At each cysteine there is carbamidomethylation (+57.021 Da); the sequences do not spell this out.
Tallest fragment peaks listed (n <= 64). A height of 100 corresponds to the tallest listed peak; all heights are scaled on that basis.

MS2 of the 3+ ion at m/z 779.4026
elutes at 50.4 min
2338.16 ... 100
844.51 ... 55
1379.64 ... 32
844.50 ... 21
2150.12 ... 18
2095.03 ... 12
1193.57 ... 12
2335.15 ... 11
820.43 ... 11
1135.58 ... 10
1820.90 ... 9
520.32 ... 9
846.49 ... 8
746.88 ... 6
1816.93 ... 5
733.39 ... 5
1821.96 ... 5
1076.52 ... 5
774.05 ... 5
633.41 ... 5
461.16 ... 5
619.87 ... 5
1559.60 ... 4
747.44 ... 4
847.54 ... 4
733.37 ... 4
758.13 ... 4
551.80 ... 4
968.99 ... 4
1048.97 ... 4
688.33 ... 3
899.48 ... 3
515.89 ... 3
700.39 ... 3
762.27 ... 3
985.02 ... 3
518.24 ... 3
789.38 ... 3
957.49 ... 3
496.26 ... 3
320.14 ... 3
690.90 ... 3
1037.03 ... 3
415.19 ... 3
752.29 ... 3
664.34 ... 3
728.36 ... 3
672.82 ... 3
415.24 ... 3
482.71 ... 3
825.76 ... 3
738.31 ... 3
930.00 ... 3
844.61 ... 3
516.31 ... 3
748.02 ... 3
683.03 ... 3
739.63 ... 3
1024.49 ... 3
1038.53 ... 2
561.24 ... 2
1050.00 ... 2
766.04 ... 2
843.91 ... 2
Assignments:
mz,ion
520.32,y4
633.41,y5 +L
747.44,y6 +N
844.50,y7 +P
2150.12,y19
820.43,b8
1135.58,b11 +VSE
1379.64,b13 +ED
746.88,b14++ +I
1816.93,b17 +PNL
957.49,b18++ +P
843.91,b16-NH3++
461.16,internal SEED
Best hit: SVIGDKGYVSEEDIPNLPYLK - 90%
Modifications: none | Calculated monoisotopic mass: 2335.1947 Da | Precursor mass error: -3.8 ppm | Share of listed intensity explained: 27% | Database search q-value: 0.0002 | Observed mass: 2335.186 Da

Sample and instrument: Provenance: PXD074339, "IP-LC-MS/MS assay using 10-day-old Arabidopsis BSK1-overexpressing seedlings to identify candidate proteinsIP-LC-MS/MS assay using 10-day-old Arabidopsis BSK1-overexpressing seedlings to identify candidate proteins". Organism: Arabidopsis thaliana. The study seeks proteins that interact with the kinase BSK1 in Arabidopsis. Conditions of this sample: material: seedlings; time: 10 days; extract: anti-GFP immunoprecipitation. The peptides come from proteins digested with trypsin. Fragmentation: CID; instrument: timsTOF Pro.